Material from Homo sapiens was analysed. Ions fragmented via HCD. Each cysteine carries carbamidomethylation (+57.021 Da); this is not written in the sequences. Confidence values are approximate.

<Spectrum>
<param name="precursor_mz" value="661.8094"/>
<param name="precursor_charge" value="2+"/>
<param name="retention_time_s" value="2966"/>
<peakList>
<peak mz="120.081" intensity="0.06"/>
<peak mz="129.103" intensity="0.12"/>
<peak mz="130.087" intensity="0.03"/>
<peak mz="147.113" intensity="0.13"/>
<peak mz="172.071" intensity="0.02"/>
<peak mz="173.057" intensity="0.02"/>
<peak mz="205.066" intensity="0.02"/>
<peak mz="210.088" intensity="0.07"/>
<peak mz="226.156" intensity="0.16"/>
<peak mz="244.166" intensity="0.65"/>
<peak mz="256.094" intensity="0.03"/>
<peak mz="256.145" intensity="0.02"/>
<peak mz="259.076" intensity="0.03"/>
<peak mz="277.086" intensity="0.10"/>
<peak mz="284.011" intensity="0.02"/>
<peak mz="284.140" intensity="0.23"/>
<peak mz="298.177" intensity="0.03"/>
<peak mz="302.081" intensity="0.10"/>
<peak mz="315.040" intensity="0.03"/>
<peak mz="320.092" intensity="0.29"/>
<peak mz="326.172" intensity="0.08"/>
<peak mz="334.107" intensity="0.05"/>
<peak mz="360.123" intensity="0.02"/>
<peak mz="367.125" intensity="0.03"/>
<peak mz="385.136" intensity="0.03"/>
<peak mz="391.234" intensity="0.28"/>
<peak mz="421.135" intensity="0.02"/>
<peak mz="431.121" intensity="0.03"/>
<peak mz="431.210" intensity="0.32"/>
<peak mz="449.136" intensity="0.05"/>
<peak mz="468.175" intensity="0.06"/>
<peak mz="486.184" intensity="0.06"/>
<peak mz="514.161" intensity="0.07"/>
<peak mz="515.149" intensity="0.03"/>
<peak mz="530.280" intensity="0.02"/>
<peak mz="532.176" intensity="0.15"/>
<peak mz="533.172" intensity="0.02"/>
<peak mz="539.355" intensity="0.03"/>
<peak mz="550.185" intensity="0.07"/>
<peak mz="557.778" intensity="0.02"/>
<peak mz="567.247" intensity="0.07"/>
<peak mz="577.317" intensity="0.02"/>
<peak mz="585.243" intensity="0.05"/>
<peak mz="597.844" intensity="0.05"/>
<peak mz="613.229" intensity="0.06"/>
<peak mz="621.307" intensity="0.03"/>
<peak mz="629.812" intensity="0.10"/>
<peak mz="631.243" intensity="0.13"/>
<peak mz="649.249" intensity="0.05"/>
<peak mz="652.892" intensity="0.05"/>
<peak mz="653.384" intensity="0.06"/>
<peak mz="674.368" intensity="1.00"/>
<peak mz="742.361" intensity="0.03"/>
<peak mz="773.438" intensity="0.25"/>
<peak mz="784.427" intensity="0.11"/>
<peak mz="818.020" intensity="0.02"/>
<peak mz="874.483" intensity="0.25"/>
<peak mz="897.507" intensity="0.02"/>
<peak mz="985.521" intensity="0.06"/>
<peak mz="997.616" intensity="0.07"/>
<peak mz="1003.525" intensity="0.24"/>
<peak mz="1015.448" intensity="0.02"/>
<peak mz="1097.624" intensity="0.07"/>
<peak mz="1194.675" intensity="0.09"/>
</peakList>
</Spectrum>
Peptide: DGM(+15.99)ETVPWFPK
Confidence: confident
Elemental formula: C61H87N13O18S
Calculated monoisotopic mass: 1321.6013 Da
Precursor mass error: +2.2 ppm
Explained intensity: 80%
Taxon: Homo sapiens
Measured neutral mass: 1321.604 Da
Residues the ladder does not order: D1-G2
Annotated peaks:
| m/z | ion |
|---|---|
| 147.11 | y(1) |
| 244.17 | y(2) |
| 391.23 | y(3) |
| 577.32 | y(4) |
| 674.37 | y(5) |
| 773.44 | y(6) |
| 874.48 | y(7) |
| 1003.53 | y(8) |
| 173.06 | b(2) |
| 320.09 | b(3) |
| 449.14 | b(4) |
| 550.19 | b(5) |
| 649.25 | b(6) |
| 129.10 | y(1)-H2O |
| 130.09 | y(1)-NH3 |
| 226.16 | y(2)-H2O |
| 985.52 | y(8)-H2O |
| 256.09 | b(3)-CH4SO |
| 302.08 | b(3)-H2O |
| 385.14 | b(4)-CH4SO |
| 431.12 | b(4)-H2O |
| 486.18 | b(5)-CH4SO |
| 532.18 | b(5)-H2O |
| 631.24 | b(6)-H2O |
| 1015.45 | b(9)-CH4SO |
| 629.81 | precursor-CH4SO++ |
| 205.07 | internal GM(+15.99) |
| 256.15 | internal PW-CO |
| 259.08 | internal M(+15.99)E-H2O |
| 277.09 | internal M(+15.99)E |
| 284.14 | internal PW |
| 298.18 | internal TVP |
| 334.11 | internal GM(+15.99)E |
| 431.21 | internal PWF |
| 530.28 | internal VPWF |
| 120.08 | immonium F |